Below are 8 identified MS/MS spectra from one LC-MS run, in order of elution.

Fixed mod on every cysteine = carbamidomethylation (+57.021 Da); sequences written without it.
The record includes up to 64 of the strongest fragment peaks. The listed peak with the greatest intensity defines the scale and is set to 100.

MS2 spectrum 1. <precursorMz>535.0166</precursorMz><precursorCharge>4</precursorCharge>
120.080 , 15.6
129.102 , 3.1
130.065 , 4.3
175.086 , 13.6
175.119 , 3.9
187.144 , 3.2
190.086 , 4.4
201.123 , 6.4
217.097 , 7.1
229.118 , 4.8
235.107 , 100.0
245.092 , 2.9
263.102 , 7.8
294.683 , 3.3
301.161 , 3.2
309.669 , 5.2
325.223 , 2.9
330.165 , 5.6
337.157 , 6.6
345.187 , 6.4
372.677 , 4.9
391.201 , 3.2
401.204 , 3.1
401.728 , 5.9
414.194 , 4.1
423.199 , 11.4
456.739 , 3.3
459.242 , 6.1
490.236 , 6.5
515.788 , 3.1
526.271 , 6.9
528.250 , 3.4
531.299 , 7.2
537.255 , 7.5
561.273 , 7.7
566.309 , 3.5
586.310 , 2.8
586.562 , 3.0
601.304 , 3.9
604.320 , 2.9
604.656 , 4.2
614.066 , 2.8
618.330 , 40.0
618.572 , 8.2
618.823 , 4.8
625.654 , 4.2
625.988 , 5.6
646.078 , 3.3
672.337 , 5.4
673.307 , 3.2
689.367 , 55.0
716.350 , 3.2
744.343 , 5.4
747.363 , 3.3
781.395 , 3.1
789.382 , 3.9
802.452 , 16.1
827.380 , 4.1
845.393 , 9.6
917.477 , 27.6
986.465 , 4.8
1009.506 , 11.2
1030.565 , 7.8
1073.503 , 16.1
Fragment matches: [(235.11, "a2"), (689.37, "y6"), (618.33, "y5"), (917.48, "y8"), (802.45, "y7"), (120.08, "F immonium"), (1030.57, "y9"), (263.10, "b2"), (531.30, "y4"), (345.19, "y6²⁺"), (201.12, "int LD-CO"), (459.24, "y8²⁺"), (401.73, "y7²⁺"), (330.17, "int TLD"), (625.99, "y17³⁺+i"), (672.34, "y6-NH3"), (309.67, "y5²⁺"), (229.12, "int LD"), (625.65, "y17³⁺"), (601.30, "y5-NH3"), (566.31, "y10²⁺"), (301.16, "int SGR"), (401.20, "int ATLD"), (129.10, "y1-H2O"), (515.79, "y9²⁺"), (245.09, "b2-H2O")]
Peptide call: DFSGRPQM[Oxidation]ATLDIASNNRK 90%
Modifications: oxidation on M8
Monoisotopic mass: 2136.0382 Da
Mass error: -0.4 ppm
Cleavages seen: 8 of 18

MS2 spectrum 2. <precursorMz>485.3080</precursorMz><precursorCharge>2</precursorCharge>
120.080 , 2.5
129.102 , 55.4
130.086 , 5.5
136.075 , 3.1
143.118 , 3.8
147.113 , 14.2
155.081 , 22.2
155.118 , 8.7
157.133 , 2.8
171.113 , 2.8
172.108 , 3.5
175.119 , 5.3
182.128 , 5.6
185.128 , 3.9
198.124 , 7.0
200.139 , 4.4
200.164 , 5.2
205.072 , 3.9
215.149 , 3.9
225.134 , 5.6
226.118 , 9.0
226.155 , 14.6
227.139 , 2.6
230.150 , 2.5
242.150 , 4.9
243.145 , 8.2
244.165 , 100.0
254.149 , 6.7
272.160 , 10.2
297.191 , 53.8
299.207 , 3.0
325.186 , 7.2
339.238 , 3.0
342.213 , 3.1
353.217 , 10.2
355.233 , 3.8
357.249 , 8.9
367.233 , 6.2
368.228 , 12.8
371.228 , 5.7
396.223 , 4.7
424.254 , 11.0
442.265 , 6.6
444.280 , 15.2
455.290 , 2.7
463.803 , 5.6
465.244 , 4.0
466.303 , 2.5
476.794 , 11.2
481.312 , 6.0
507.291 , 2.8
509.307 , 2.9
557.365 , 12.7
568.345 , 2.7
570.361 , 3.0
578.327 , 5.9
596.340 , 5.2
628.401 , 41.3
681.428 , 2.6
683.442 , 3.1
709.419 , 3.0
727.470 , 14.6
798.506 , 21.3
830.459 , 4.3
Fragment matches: [(244.17, "y2"), (129.10, "y1-H2O"), (628.40, "y6"), (798.51, "y8"), (444.28, "y4"), (226.16, "y2-H2O"), (727.47, "y7"), (147.11, "y1"), (557.37, "y5"), (476.79, "p-NH3²⁺"), (272.16, "int AIS"), (226.12, "b2-NH3"), (357.25, "y3"), (243.15, "b2"), (325.19, "b3-NH3"), (198.12, "b4-H2O²⁺"), (254.15, "int AIS-H2O"), (371.23, "int VAIS"), (225.13, "b2-H2O"), (130.09, "y1-NH3"), (596.34, "b6-NH3"), (242.15, "int AVA"), (396.22, "b4-NH3"), (185.13, "int AI"), (215.15, "a2"), (355.23, "y7-H2O²⁺"), (143.12, "int AV-CO"), (172.11, "b1"), (342.21, "b3"), (339.24, "y3-H2O"), (709.42, "b7-NH3"), (509.31, "b5-NH3"), (171.11, "int AV"), (157.13, "int AI-CO"), (227.14, "y2-NH3")]
Peptide call: [Carbamyl]-KAVAISLPK 99%
Modifications: carbamylation on the N-terminus
Monoisotopic mass: 968.6019 Da
Mass error: -0.4 ppm
Cleavages seen: 8 of 8

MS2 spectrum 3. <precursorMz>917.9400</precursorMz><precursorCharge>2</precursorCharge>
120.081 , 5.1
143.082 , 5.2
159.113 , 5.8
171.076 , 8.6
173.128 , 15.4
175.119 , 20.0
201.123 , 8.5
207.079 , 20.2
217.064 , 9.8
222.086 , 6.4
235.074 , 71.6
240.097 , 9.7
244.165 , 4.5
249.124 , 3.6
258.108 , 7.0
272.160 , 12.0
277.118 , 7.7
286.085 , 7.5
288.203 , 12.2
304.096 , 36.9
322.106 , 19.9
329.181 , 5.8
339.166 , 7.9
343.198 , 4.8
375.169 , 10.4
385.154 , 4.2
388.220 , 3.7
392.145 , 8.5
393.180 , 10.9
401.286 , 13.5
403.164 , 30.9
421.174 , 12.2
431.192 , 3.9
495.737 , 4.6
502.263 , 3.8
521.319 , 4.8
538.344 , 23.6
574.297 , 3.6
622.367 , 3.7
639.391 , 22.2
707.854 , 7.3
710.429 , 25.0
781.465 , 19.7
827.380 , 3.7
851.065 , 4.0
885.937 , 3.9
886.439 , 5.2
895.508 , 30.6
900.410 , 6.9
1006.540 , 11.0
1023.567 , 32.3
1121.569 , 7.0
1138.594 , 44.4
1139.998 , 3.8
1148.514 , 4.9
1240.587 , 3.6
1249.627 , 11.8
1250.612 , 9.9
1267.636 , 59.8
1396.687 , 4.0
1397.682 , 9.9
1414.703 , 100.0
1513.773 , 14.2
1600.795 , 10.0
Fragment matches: [(1414.70, "y12"), (235.07, "b2"), (1267.64, "y11"), (1138.59, "y10"), (304.10, "b3-H2O"), (1023.57, "y9"), (403.16, "b4-H2O"), (895.51, "y8"), (710.43, "y6"), (538.34, "y4"), (639.39, "y5"), (207.08, "a2"), (175.12, "y1"), (322.11, "b3"), (781.47, "y7"), (1513.77, "y13"), (401.29, "y3"), (421.17, "b4"), (288.20, "y2"), (1249.63, "y11-H2O"), (1006.54, "y9-NH3"), (393.18, "a4"), (1600.80, "y14"), (1397.68, "y12-NH3"), (1250.61, "y11-NH3"), (217.06, "b2-H2O"), (171.08, "b2-CH4SO"), (392.15, "int FED"), (277.12, "int FE"), (707.85, "y12²⁺"), (1121.57, "y10-NH3"), (258.11, "b3-CH4SO"), (143.08, "int AA"), (886.44, "p-CH4SO²⁺+i"), (120.08, "F immonium"), (521.32, "y4-NH3"), (1396.69, "y12-H2O"), (885.94, "p-CH4SO²⁺"), (622.37, "y5-NH3"), (249.12, "int FE-CO")]
Peptide call: M[Oxidation]SSVFEDQNAATHLIR 99%
Modifications: oxidation on M1
Monoisotopic mass: 1833.8679 Da
Mass error: -1.4 ppm
Cleavages seen: 14 of 15

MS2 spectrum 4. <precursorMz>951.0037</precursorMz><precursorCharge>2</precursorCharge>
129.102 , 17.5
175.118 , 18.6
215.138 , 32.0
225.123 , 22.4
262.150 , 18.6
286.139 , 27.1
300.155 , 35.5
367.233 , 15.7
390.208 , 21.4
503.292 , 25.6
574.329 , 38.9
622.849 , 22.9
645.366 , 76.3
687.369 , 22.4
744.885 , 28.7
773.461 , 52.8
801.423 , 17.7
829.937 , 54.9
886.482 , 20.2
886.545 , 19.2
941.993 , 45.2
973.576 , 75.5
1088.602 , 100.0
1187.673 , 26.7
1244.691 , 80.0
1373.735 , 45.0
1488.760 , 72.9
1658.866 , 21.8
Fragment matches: [(1088.60, "y10"), (1244.69, "y12"), (645.37, "y6"), (973.58, "y9"), (1488.76, "y14"), (829.94, "y16²⁺"), (773.46, "y7"), (941.99, "p-H2O²⁺"), (1373.74, "y13"), (574.33, "y5"), (300.16, "b3"), (215.14, "a2"), (744.89, "y14²⁺"), (286.14, "int GLD"), (1187.67, "y11"), (503.29, "y4"), (622.85, "y12²⁺"), (225.12, "b2-H2O"), (687.37, "y13²⁺"), (1658.87, "y16"), (390.21, "y3"), (886.48, "y17²⁺"), (886.55, "y8"), (175.12, "y1"), (262.15, "y2"), (801.42, "y15²⁺")]
Peptide call: ELGLDEGVDSLKAAIQSR 99%
Modifications: none
Monoisotopic mass: 1899.9902 Da
Mass error: +1.4 ppm
Cleavages seen: 17 of 17

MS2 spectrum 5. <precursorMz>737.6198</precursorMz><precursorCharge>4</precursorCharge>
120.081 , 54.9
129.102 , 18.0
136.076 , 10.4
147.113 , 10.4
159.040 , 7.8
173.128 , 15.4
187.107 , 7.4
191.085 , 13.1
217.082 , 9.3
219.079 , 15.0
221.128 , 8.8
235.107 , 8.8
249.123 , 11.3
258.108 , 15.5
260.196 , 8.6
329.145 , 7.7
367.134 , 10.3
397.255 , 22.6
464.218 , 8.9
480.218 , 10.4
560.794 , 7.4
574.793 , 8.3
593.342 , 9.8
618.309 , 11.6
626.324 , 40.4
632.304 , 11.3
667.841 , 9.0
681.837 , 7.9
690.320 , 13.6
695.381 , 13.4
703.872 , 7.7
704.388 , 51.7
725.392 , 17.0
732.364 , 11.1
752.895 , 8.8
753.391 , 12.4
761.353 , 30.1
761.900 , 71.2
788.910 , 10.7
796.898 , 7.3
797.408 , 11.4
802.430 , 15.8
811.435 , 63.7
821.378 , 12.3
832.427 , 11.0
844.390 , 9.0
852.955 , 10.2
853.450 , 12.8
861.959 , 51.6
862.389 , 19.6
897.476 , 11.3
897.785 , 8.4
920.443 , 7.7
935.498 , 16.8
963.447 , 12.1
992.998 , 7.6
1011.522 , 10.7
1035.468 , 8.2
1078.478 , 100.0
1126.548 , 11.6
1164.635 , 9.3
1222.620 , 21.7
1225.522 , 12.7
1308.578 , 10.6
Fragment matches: [(1078.48, "b9"), (761.90, "y14²⁺"), (811.44, "y15²⁺"), (120.08, "F immonium"), (704.39, "y13²⁺"), (861.96, "y16²⁺"), (626.32, "y6"), (761.35, "b6"), (397.26, "y3"), (129.10, "y1-H2O"), (725.39, "y7"), (935.50, "y17²⁺"), (802.43, "y15-H2O²⁺"), (258.11, "b2"), (690.32, "b5"), (695.38, "y13-H2O²⁺"), (853.45, "y8"), (753.39, "y21³⁺"), (963.45, "b8"), (249.12, "int FT"), (1308.58, "b11-H2O"), (147.11, "y1"), (367.13, "int GGDH"), (852.96, "y16-H2O²⁺"), (1164.64, "y11"), (217.08, "int TD"), (844.39, "b7-H2O"), (221.13, "int FT-CO"), (752.90, "y14-H2O²⁺"), (260.20, "y2"), (159.04, "b1"), (329.15, "int VGGD"), (993.00, "y18²⁺")]
Peptide call: [Carbamyl]-DVFREATTDFTVDSRPLTQVGGDHIK 99%
Modifications: carbamylation on the N-terminus
Monoisotopic mass: 2946.4472 Da
Mass error: +1.0 ppm
Cleavages seen: 17 of 25

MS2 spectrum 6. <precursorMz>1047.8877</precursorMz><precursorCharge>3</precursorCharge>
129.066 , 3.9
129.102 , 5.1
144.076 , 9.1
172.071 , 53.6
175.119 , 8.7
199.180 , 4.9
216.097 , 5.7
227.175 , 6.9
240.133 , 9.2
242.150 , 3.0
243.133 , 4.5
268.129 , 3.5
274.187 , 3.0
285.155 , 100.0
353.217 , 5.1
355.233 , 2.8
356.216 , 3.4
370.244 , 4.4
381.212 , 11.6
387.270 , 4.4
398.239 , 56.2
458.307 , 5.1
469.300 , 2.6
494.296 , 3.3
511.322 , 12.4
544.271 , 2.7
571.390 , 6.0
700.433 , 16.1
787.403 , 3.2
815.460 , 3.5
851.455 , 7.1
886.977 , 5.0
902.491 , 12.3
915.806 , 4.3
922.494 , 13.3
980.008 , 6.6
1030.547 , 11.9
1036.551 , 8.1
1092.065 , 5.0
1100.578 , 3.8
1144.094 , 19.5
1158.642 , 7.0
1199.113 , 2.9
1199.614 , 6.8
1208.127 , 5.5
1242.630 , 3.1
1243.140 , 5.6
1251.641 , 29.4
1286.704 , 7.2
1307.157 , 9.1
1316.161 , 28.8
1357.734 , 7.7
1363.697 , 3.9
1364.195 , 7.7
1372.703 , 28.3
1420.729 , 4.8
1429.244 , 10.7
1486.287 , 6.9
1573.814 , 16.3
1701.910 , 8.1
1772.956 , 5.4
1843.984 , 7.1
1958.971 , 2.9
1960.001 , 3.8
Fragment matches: [(285.16, "b2"), (398.24, "b3"), (172.07, "b1"), (1251.64, "y23²⁺"), (1316.16, "y24²⁺"), (1372.70, "y25²⁺"), (1144.09, "y21²⁺"), (1573.81, "y14"), (700.43, "y6"), (922.49, "y17²⁺"), (511.32, "b4"), (902.49, "y8"), (1030.55, "y9"), (381.21, "b3-NH3"), (1429.24, "y26²⁺"), (1307.16, "y24-H2O²⁺"), (144.08, "a1"), (175.12, "y1"), (1036.55, "y19²⁺"), (1701.91, "y15"), (1364.20, "y25-NH3²⁺"), (1357.73, "y12"), (1286.70, "y11"), (851.46, "y15²⁺"), (1843.98, "y17"), (1158.64, "y10"), (227.18, "int LL"), (1199.61, "y22-NH3²⁺"), (980.01, "y18²⁺"), (571.39, "y5"), (216.10, "int SQ"), (1243.14, "y23-H2O²⁺+i"), (1208.13, "y22²⁺"), (1772.96, "y16"), (458.31, "y4"), (1092.07, "y20-NH3²⁺"), (886.98, "y16²⁺"), (199.18, "int LL-CO"), (1420.73, "y26-NH3²⁺"), (243.13, "int LE"), (370.24, "a3"), (387.27, "y3"), (1363.70, "y25-H2O²⁺"), (1100.58, "y20²⁺"), (268.13, "b2-NH3"), (815.46, "y7"), (356.22, "int LLE"), (494.30, "b4-NH3"), (1242.63, "y23-H2O²⁺"), (242.15, "int QL"), (274.19, "y2"), (1199.11, "y22-H2O²⁺"), (469.30, "int LLLE")]
Peptide call: [Carbamyl]-QLLLESQSQLDAAKSEAQKQSDELALVR 99%
Modifications: carbamylation on the N-terminus
Monoisotopic mass: 3140.6313 Da
Mass error: +3.2 ppm
Cleavages seen: 26 of 27

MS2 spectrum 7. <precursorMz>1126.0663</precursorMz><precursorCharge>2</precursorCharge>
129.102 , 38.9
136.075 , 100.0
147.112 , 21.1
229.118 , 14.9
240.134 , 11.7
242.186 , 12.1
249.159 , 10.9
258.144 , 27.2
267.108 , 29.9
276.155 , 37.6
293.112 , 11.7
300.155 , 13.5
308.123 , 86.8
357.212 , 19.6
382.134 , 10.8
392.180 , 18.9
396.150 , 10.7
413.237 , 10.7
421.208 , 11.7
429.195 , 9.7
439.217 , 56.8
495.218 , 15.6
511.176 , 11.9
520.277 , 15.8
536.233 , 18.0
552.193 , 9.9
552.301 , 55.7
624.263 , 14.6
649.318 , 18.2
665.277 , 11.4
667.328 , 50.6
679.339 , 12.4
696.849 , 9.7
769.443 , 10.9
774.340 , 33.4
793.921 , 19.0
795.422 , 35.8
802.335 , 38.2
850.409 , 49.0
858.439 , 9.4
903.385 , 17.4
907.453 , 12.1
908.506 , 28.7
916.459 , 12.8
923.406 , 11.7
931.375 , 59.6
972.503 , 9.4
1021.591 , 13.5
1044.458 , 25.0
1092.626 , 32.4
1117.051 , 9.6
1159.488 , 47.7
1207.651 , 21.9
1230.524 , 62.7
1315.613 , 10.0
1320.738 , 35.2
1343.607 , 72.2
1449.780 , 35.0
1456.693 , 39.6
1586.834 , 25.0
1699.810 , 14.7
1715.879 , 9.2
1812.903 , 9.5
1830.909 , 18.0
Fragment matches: [(136.08, "Y immonium"), (308.12, "b3"), (1343.61, "b12"), (1230.52, "b11"), (931.38, "b8"), (439.22, "y3"), (552.30, "y4"), (667.33, "y5"), (850.41, "b15²⁺"), (1159.49, "b10"), (1456.69, "b13"), (129.10, "y1-H2O"), (802.34, "b7"), (276.16, "y2"), (795.42, "y6"), (1320.74, "y11"), (1449.78, "y12"), (774.34, "a7"), (1092.63, "y9"), (267.11, "int EH"), (908.51, "y7"), (258.14, "y2-H2O"), (1044.46, "b9"), (1586.83, "y13"), (1207.65, "y10"), (147.11, "y1"), (357.21, "int LKD"), (793.92, "y13²⁺"), (392.18, "int YID"), (649.32, "y5-H2O"), (536.23, "b5"), (1830.91, "y15"), (903.39, "a8"), (520.28, "int KDLY"), (495.22, "int IDEH"), (229.12, "int ID"), (1699.81, "b15"), (300.16, "int LDA"), (1021.59, "y8"), (242.19, "int LK"), (511.18, "int DEHE"), (293.11, "int YE"), (421.21, "b4"), (665.28, "b6"), (382.13, "int DEH"), (413.24, "int LDAL"), (396.15, "int EHE"), (1315.61, "a12"), (429.20, "int ELDA"), (1117.05, "p-H2O²⁺"), (1812.90, "b16"), (858.44, "y14²⁺"), (972.50, "y16²⁺"), (1715.88, "y14")]
Peptide call: SGYIDEHELDALLKDLYEK 90%
Modifications: none
Monoisotopic mass: 2250.1056 Da
Mass error: +5.5 ppm
Cleavages seen: 16 of 18

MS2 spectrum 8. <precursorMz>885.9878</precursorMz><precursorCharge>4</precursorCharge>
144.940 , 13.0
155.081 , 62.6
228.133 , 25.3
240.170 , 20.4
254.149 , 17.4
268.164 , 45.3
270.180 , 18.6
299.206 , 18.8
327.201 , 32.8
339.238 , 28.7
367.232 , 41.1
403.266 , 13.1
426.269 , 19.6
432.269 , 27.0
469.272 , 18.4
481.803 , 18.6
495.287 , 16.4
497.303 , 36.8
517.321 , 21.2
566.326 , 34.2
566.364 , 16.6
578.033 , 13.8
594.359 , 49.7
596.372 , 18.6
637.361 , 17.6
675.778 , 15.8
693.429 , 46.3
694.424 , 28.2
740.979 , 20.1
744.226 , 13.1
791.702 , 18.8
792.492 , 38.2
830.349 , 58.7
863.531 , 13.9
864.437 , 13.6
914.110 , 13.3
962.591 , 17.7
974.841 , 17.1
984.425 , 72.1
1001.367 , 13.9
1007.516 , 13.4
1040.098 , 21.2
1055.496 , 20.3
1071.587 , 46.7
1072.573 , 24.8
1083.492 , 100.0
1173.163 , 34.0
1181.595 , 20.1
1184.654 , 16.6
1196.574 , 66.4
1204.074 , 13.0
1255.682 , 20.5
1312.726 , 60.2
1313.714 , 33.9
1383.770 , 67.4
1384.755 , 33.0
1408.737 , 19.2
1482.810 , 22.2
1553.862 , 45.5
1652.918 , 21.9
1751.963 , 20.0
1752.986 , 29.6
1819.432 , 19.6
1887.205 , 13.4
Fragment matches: [(1083.49, "b11"), (984.43, "b10"), (1383.77, "y13"), (1196.57, "b12"), (1312.73, "y12"), (830.35, "b8"), (1071.59, "y9"), (1553.86, "y15"), (268.16, "int IPG"), (367.23, "int PGVI"), (566.33, "y4"), (1173.16, "y24²⁺"), (1313.71, "b29-H2O²⁺"), (327.20, "int GIVG"), (228.13, "int VGA"), (1482.81, "y14"), (1652.92, "y16"), (1255.68, "y11"), (1055.50, "a11"), (270.18, "int GVI"), (637.36, "y5"), (254.15, "int PGV"), (1184.65, "y10"), (495.29, "int PGIVGA"), (403.27, "y3")]
Peptide call: KEGEEADAPGVIPGIVGAVVVAVAGAISSFIAYQKK 90%
Modifications: none
Monoisotopic mass: 3539.9239 Da
Mass error: -0.5 ppm
Cleavages seen: 15 of 35

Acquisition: Sample: Homo sapiens. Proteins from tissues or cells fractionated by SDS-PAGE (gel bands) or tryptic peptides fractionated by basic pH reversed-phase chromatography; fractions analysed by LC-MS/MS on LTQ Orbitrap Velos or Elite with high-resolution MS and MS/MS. Protein cleavage by trypsin. The technique used to fragment the peptides was HCD.